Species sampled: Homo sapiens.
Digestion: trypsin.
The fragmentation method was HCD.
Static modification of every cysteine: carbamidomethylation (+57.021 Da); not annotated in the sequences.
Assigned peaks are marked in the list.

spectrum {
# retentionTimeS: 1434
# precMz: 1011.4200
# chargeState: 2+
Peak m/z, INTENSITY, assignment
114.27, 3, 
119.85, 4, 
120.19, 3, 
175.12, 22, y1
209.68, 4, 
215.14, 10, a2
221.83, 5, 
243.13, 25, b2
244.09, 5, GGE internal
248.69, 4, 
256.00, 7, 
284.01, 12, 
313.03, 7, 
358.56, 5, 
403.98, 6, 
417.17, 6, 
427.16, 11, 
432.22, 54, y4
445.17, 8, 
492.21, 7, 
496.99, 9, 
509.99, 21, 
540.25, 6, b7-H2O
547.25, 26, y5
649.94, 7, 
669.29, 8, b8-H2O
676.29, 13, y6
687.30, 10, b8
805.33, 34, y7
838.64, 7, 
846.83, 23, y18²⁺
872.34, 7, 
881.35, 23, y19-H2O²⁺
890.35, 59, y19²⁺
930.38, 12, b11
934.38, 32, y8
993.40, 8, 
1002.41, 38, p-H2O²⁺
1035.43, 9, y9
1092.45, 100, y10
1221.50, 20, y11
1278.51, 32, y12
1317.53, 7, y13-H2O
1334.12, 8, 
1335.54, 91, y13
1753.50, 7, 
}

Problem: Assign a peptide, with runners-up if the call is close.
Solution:
* LESGGGGEGGEGTEEEDGAER | 99%

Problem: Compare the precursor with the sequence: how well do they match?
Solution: Using the theoretical m/z of 1011.4120, one obtains an error of +8.0 ppm.

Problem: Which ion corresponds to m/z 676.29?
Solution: The peak at m/z 676.29 belongs to y6, i.e. the last 6 residues (EDGAER), charge 1+.

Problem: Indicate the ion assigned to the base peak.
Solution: The peak at m/z 1092.45 comes from y10, that is, the last 10 residues (GTEEEDGAER), charge 1+.